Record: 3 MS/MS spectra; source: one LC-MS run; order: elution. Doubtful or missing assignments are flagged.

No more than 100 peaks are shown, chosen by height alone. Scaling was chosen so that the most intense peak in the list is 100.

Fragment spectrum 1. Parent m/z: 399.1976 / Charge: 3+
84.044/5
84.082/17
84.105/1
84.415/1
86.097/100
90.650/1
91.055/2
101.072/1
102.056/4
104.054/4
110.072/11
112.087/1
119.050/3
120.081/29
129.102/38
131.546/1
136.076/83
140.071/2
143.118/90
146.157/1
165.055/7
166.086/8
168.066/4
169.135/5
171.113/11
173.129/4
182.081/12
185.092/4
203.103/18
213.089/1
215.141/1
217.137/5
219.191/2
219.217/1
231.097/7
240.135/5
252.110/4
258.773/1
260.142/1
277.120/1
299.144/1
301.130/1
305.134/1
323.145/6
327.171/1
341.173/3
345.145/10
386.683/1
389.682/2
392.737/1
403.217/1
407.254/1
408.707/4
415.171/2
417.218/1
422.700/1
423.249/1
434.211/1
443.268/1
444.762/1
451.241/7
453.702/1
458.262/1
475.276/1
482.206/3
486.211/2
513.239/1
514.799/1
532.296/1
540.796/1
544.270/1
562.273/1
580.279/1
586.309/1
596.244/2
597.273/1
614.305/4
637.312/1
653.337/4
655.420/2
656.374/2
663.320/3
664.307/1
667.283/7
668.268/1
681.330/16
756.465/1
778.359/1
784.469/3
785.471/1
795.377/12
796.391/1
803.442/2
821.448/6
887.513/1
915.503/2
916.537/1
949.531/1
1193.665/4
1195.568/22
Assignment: GLTEKANHYY 0.99
Fragment assignments:
84.044 → E-H2O immonium
84.082 → K-NH3 immonium
86.097 → L/I immonium
102.056 → E immonium
110.072 → H immonium
136.076 → Y immonium
143.118 → a2
171.113 → b2
182.081 → y1
203.103 → int. TE-CO
213.089 → int. TE-H2O
215.141 → int. LT
231.097 → int. TE
252.110 → int. NH
301.130 → int. HY
323.145 → int. ANH
345.145 → y2
389.682 → y6-NH3(2+)
415.171 → int. NHY
417.218 → b8-H2O(2+)
451.241 → int. KANH
482.206 → y3
486.211 → int. ANHY
513.239 → y8(2+)
596.244 → y4
667.283 → y5
778.359 → y6-NH3
795.377 → y6
1195.568 → parent

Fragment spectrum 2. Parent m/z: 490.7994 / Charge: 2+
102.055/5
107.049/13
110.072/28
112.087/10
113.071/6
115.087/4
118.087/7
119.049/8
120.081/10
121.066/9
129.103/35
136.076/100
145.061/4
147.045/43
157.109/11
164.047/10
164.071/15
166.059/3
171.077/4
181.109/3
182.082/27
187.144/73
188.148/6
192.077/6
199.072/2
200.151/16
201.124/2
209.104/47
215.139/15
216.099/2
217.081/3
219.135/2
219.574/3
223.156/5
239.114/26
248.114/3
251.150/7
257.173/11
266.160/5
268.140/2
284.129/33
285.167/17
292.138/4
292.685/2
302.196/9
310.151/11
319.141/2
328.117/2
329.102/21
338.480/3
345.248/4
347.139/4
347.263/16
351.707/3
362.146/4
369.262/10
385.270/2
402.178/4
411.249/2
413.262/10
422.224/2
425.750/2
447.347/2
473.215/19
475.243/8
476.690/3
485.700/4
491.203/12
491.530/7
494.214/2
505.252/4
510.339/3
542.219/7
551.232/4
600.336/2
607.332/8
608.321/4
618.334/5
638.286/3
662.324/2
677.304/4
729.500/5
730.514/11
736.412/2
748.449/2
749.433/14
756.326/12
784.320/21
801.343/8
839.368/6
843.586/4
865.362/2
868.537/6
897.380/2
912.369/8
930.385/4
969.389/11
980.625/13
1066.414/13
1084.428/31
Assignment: TLQQHKLL 0.80
Fragment assignments:
110.072 → H immonium
187.144 → a2
188.148 → a2 iso1
215.139 → b2
510.339 → y4
608.321 → b5
736.412 → b6
749.433 → y6-NH3

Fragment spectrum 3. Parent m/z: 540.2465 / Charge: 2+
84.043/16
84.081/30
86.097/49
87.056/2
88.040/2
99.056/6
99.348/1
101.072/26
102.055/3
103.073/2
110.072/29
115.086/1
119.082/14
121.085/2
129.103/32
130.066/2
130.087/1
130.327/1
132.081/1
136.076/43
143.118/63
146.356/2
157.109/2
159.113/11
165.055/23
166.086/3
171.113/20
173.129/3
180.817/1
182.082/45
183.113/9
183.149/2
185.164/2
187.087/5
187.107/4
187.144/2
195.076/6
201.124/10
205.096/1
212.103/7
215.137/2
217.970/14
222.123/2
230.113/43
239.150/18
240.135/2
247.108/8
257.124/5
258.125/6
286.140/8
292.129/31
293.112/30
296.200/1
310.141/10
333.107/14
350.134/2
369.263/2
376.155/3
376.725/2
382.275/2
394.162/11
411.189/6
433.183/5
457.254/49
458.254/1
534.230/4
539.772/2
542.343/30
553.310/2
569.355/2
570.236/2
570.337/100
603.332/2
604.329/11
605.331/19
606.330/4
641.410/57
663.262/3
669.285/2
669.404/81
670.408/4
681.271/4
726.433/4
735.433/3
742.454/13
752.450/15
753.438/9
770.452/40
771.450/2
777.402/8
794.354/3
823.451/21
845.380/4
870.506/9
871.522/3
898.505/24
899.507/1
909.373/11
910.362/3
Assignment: AVDLM(ox)THNY 0.99
Fragment assignments:
86.097 → L/I immonium
87.056 → N immonium
88.040 → D immonium
110.072 → H immonium
136.076 → Y immonium
143.118 → a2
171.113 → b2
182.082 → y1
286.140 → b3
376.155 → int. DLM(ox)
433.183 → y3
534.230 → y4
663.262 → y5-H2O
681.271 → y5
794.354 → y6
845.380 → y7-CH4SO
909.373 → y7

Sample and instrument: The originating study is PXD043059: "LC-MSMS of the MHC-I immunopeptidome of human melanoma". The sample originates from Homo sapiens. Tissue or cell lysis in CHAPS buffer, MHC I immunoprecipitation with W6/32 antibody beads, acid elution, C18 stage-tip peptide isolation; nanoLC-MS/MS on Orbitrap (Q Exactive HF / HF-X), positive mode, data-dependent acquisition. Conditions of this sample: extract: MHC class I immunoprecipitated peptides. Measurement was carried out with no protease digestion.